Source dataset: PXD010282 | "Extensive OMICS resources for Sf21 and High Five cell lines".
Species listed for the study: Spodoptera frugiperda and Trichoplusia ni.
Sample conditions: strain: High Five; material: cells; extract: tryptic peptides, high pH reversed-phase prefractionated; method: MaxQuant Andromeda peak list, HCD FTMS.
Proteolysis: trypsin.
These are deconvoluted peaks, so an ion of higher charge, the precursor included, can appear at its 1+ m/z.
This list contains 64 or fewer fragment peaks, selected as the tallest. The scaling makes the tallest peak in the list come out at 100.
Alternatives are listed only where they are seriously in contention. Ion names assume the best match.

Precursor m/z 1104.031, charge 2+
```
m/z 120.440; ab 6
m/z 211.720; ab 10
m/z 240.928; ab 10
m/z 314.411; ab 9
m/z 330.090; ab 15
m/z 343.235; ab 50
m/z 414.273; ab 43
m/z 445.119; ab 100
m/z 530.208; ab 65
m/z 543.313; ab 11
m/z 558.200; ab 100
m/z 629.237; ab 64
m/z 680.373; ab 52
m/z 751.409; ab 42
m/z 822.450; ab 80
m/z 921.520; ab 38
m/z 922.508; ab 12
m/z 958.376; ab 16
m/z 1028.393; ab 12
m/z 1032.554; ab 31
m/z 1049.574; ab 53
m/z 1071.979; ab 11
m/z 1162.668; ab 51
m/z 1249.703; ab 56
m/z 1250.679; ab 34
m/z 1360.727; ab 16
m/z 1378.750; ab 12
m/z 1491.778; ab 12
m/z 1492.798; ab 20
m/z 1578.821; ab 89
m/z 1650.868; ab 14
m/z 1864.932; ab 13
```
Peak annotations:
343.235,y3
414.273,y4
543.313,y5
680.373,y6
751.409,y7
822.450,y8
921.520,y9
1049.574,y10
1162.668,y11
1249.703,y12
1491.778,y14
1578.821,y15
330.090,b2
445.119,b3
558.200,b4
629.237,b5
958.376,b8
1032.554,y10-NH3
1360.727,y13-NH3
1028.393,b9-NH3
530.208,a4
Peptide candidates: {"C[Pyro-carbamidomethyl]WDLASNQSIQVAAHEAPVK": "leaning, 75%"}